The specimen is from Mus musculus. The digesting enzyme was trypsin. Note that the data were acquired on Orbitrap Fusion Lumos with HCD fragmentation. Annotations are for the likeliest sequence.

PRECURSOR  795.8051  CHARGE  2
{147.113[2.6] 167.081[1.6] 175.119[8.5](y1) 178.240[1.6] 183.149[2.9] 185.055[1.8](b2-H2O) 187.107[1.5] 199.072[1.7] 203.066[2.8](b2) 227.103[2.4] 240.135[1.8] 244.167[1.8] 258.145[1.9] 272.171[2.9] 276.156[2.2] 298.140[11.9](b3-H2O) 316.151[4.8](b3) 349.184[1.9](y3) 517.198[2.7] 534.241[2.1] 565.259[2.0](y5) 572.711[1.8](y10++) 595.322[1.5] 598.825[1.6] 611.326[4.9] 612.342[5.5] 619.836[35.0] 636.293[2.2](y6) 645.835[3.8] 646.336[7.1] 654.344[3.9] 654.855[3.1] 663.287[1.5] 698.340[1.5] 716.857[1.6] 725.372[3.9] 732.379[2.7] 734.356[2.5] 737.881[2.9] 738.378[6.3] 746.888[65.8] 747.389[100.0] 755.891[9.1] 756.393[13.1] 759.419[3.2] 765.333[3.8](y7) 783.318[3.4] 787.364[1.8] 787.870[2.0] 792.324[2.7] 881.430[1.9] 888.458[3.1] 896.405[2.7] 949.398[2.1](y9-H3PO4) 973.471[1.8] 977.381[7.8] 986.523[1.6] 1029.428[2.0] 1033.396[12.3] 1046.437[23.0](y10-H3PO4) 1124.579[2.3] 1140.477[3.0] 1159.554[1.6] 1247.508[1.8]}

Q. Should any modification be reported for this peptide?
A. Modified: yes (phosphorylation on S6).

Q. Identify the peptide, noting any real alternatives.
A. DSLMPS[Phospho]DEASESSR, 99%

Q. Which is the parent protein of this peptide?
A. Voltage-dependent L-type calcium channel subunit beta-3 (Cacnb3, P54285), residues 398 to 411.

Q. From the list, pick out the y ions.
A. y1, y3, y5, y6, y7 and y10.